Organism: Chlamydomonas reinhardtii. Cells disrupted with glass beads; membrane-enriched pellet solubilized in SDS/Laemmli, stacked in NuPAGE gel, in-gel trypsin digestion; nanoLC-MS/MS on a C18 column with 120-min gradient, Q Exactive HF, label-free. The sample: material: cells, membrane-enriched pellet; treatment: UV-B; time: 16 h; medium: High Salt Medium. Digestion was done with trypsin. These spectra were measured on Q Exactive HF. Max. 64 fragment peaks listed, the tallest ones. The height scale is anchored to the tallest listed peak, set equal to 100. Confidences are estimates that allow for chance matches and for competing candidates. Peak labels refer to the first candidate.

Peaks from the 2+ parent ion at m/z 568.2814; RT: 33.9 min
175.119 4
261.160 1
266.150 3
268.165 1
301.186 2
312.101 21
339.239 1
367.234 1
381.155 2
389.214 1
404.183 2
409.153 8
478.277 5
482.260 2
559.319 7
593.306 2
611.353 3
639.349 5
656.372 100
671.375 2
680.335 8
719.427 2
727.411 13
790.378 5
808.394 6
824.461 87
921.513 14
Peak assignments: {"175.119": "y1 +R", "389.214": "y3 +VD", "559.319": "y5 +GL", "656.372": "y6 +P", "727.411": "y7 +A", "824.461": "y8 +P", "921.513": "y9 +P", "312.101": "b3 +C[Pyro-carbamidomethyl]AP", "409.153": "b4 +P", "639.349": "y6-NH3", "381.155": "a4", "266.150": "internal APP", "268.165": "internal PGL", "367.234": "internal PGLV", "482.260": "internal PGLVD"}
Candidate sequences:
1) C[Pyro-carbamidomethyl]APPAPGLVDR | leaning
Neutral mass: 1134.548 Da